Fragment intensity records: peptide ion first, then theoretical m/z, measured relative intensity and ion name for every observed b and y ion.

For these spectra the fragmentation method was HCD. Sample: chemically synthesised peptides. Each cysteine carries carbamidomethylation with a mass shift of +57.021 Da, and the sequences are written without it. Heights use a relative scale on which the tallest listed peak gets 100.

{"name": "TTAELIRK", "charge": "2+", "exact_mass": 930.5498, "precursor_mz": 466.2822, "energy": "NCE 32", "peak_list": [
  {"MZ": 147.113, "relInt": 2, "annotation": "y1"},
  {"MZ": 203.103, "relInt": 25, "annotation": "b2"},
  {"MZ": 265.195, "relInt": 1, "annotation": "y4++"},
  {"MZ": 274.140, "relInt": 2, "annotation": "b3"},
  {"MZ": 303.214, "relInt": 6, "annotation": "y2"},
  {"MZ": 329.716, "relInt": 2, "annotation": "y5++"},
  {"MZ": 365.235, "relInt": 16, "annotation": "y6++"},
  {"MZ": 403.182, "relInt": 4, "annotation": "b4"},
  {"MZ": 415.758, "relInt": 15, "annotation": "y7++"},
  {"MZ": 529.382, "relInt": 30, "annotation": "y4"},
  {"MZ": 658.425, "relInt": 43, "annotation": "y5"},
  {"MZ": 729.462, "relInt": 100, "annotation": "y6"},
  {"MZ": 830.509, "relInt": 10, "annotation": "y7"}
]}

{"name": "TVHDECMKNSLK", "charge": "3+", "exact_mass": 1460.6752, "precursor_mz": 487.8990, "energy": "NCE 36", "peak_list": [
  {"MZ": 147.113, "relInt": 100, "annotation": "y1"},
  {"MZ": 201.123, "relInt": 23, "annotation": "b2"},
  {"MZ": 260.197, "relInt": 14, "annotation": "y2"},
  {"MZ": 338.182, "relInt": 21, "annotation": "b3"},
  {"MZ": 347.229, "relInt": 21, "annotation": "y3"},
  {"MZ": 440.723, "relInt": 4, "annotation": "y7++"},
  {"MZ": 453.209, "relInt": 7, "annotation": "b4"},
  {"MZ": 461.272, "relInt": 32, "annotation": "y4"},
  {"MZ": 505.244, "relInt": 5, "annotation": "y8++"},
  {"MZ": 558.234, "relInt": 7, "annotation": "b9++"},
  {"MZ": 562.757, "relInt": 20, "annotation": "y9++"},
  {"MZ": 582.252, "relInt": 13, "annotation": "b5"},
  {"MZ": 589.367, "relInt": 28, "annotation": "y5"},
  {"MZ": 631.287, "relInt": 62, "annotation": "y10++"},
  {"MZ": 720.407, "relInt": 14, "annotation": "y6"},
  {"MZ": 742.282, "relInt": 18, "annotation": "b6"},
  {"MZ": 873.323, "relInt": 6, "annotation": "b7"},
  {"MZ": 880.438, "relInt": 20, "annotation": "y7"},
  {"MZ": 1009.481, "relInt": 20, "annotation": "y8"},
  {"MZ": 1124.507, "relInt": 22, "annotation": "y9"}
]}

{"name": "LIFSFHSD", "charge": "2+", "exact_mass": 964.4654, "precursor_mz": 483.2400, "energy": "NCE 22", "peak_list": [
  {"MZ": 227.175, "relInt": 46, "annotation": "b2"},
  {"MZ": 358.136, "relInt": 3, "annotation": "y3"},
  {"MZ": 370.156, "relInt": 5, "annotation": "y6++"},
  {"MZ": 374.244, "relInt": 3, "annotation": "b3"},
  {"MZ": 426.698, "relInt": 3, "annotation": "y7++"},
  {"MZ": 505.204, "relInt": 2, "annotation": "y4"},
  {"MZ": 592.236, "relInt": 11, "annotation": "y5"},
  {"MZ": 739.305, "relInt": 100, "annotation": "y6"},
  {"MZ": 852.389, "relInt": 5, "annotation": "y7"}
]}

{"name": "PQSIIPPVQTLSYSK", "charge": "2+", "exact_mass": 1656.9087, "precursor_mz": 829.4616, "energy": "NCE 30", "peak_list": [
  {"MZ": 226.119, "relInt": 23, "annotation": "b2"},
  {"MZ": 313.151, "relInt": 20, "annotation": "b3"},
  {"MZ": 426.235, "relInt": 30, "annotation": "b4"},
  {"MZ": 484.240, "relInt": 2, "annotation": "y4"},
  {"MZ": 539.319, "relInt": 16, "annotation": "b5"},
  {"MZ": 560.306, "relInt": 4, "annotation": "y10++"},
  {"MZ": 597.324, "relInt": 1, "annotation": "y5"},
  {"MZ": 636.372, "relInt": 4, "annotation": "b6"},
  {"MZ": 698.372, "relInt": 2, "annotation": "y6"},
  {"MZ": 826.430, "relInt": 2, "annotation": "y7"},
  {"MZ": 1022.552, "relInt": 6, "annotation": "y9"},
  {"MZ": 1119.604, "relInt": 100, "annotation": "y10"},
  {"MZ": 1232.688, "relInt": 12, "annotation": "y11"},
  {"MZ": 1345.773, "relInt": 2, "annotation": "y12"},
  {"MZ": 1432.805, "relInt": 9, "annotation": "y13"}
]}

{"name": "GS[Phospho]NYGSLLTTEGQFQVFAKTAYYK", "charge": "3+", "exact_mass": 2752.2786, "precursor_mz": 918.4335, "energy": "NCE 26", "peak_list": [
  {"MZ": 775.904, "relInt": 16, "annotation": "y13++"},
  {"MZ": 840.425, "relInt": 16, "annotation": "y14++"},
  {"MZ": 890.949, "relInt": 37, "annotation": "y15++"},
  {"MZ": 941.473, "relInt": 100, "annotation": "y16++"},
  {"MZ": 991.525, "relInt": 17, "annotation": "y8"},
  {"MZ": 998.015, "relInt": 87, "annotation": "y17++"},
  {"MZ": 1054.557, "relInt": 40, "annotation": "y18++"},
  {"MZ": 1090.593, "relInt": 9, "annotation": "y9"},
  {"MZ": 1098.073, "relInt": 27, "annotation": "y19++"},
  {"MZ": 1126.583, "relInt": 75, "annotation": "y20++"},
  {"MZ": 1208.115, "relInt": 17, "annotation": "y21++"}
]}

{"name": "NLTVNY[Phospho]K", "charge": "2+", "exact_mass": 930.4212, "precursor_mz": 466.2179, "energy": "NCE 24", "peak_list": [
  {"MZ": 147.113, "relInt": 2, "annotation": "y1"},
  {"MZ": 228.134, "relInt": 25, "annotation": "b2"},
  {"MZ": 329.182, "relInt": 5, "annotation": "b3"},
  {"MZ": 352.654, "relInt": 2, "annotation": "y5++"},
  {"MZ": 390.142, "relInt": 4, "annotation": "y2"},
  {"MZ": 409.196, "relInt": 4, "annotation": "y6++"},
  {"MZ": 504.185, "relInt": 16, "annotation": "y3"},
  {"MZ": 603.254, "relInt": 28, "annotation": "y4"},
  {"MZ": 704.302, "relInt": 100, "annotation": "y5"},
  {"MZ": 817.386, "relInt": 4, "annotation": "y6"}
]}

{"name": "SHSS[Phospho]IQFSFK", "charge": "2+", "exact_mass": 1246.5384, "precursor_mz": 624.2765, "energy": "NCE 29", "peak_list": [
  {"MZ": 147.113, "relInt": 16, "annotation": "y1"},
  {"MZ": 225.098, "relInt": 100, "annotation": "b2"},
  {"MZ": 294.181, "relInt": 15, "annotation": "y2"},
  {"MZ": 312.130, "relInt": 11, "annotation": "b3"},
  {"MZ": 381.213, "relInt": 20, "annotation": "y3"},
  {"MZ": 479.129, "relInt": 2, "annotation": "b4"},
  {"MZ": 528.282, "relInt": 16, "annotation": "y4"},
  {"MZ": 580.760, "relInt": 19, "annotation": "y9++"},
  {"MZ": 656.340, "relInt": 10, "annotation": "y5"},
  {"MZ": 720.271, "relInt": 11, "annotation": "b6"},
  {"MZ": 769.424, "relInt": 8, "annotation": "y6"},
  {"MZ": 867.340, "relInt": 5, "annotation": "b7"},
  {"MZ": 954.372, "relInt": 2, "annotation": "b8"},
  {"MZ": 1023.455, "relInt": 19, "annotation": "y8"}
]}

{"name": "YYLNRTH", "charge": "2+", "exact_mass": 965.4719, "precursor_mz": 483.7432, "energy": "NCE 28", "peak_list": [
  {"MZ": 156.077, "relInt": 13, "annotation": "y1"},
  {"MZ": 257.124, "relInt": 3, "annotation": "y2"},
  {"MZ": 320.680, "relInt": 9, "annotation": "y5++"},
  {"MZ": 327.134, "relInt": 19, "annotation": "b2"},
  {"MZ": 402.212, "relInt": 23, "annotation": "y6++"},
  {"MZ": 413.226, "relInt": 3, "annotation": "y3"},
  {"MZ": 527.268, "relInt": 32, "annotation": "y4"},
  {"MZ": 640.353, "relInt": 100, "annotation": "y5"},
  {"MZ": 710.362, "relInt": 4, "annotation": "b5"},
  {"MZ": 803.416, "relInt": 29, "annotation": "y6"},
  {"MZ": 811.410, "relInt": 5, "annotation": "b6"}
]}

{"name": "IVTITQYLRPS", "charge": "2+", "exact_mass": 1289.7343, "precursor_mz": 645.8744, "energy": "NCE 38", "peak_list": [
  {"MZ": 203.103, "relInt": 28, "annotation": "y2"},
  {"MZ": 213.160, "relInt": 65, "annotation": "b2"},
  {"MZ": 314.207, "relInt": 33, "annotation": "b3"},
  {"MZ": 359.204, "relInt": 22, "annotation": "y3"},
  {"MZ": 427.292, "relInt": 1, "annotation": "b4"},
  {"MZ": 432.732, "relInt": 1, "annotation": "y7++"},
  {"MZ": 472.288, "relInt": 16, "annotation": "y4"},
  {"MZ": 528.339, "relInt": 1, "annotation": "b5"},
  {"MZ": 635.351, "relInt": 33, "annotation": "y5"},
  {"MZ": 763.410, "relInt": 29, "annotation": "y6"},
  {"MZ": 864.457, "relInt": 100, "annotation": "y7"},
  {"MZ": 977.541, "relInt": 30, "annotation": "y8"},
  {"MZ": 1078.589, "relInt": 93, "annotation": "y9"},
  {"MZ": 1088.646, "relInt": 6, "annotation": "b9"},
  {"MZ": 1177.658, "relInt": 10, "annotation": "y10"}
]}

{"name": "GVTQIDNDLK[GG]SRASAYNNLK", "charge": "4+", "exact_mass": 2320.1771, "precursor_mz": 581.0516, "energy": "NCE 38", "peak_list": [
  {"MZ": 147.113, "relInt": 87, "annotation": "y1"},
  {"MZ": 157.097, "relInt": 82, "annotation": "b2"},
  {"MZ": 258.145, "relInt": 35, "annotation": "b3"},
  {"MZ": 260.197, "relInt": 54, "annotation": "y2"},
  {"MZ": 326.177, "relInt": 13, "annotation": "y5++"},
  {"MZ": 374.240, "relInt": 27, "annotation": "y3"},
  {"MZ": 488.283, "relInt": 24, "annotation": "y4"},
  {"MZ": 518.780, "relInt": 11, "annotation": "y9++"},
  {"MZ": 562.296, "relInt": 76, "annotation": "y10++"},
  {"MZ": 651.346, "relInt": 21, "annotation": "y5"},
  {"MZ": 683.365, "relInt": 100, "annotation": "y11++"},
  {"MZ": 722.383, "relInt": 14, "annotation": "y6"},
  {"MZ": 739.907, "relInt": 63, "annotation": "y12++"},
  {"MZ": 797.421, "relInt": 30, "annotation": "y13++"},
  {"MZ": 809.415, "relInt": 14, "annotation": "y7"},
  {"MZ": 854.442, "relInt": 63, "annotation": "y14++"},
  {"MZ": 880.452, "relInt": 16, "annotation": "y8"},
  {"MZ": 911.956, "relInt": 96, "annotation": "y15++"},
  {"MZ": 968.498, "relInt": 64, "annotation": "y16++"},
  {"MZ": 1123.585, "relInt": 17, "annotation": "y10"},
  {"MZ": 1285.638, "relInt": 10, "annotation": "b11"}
]}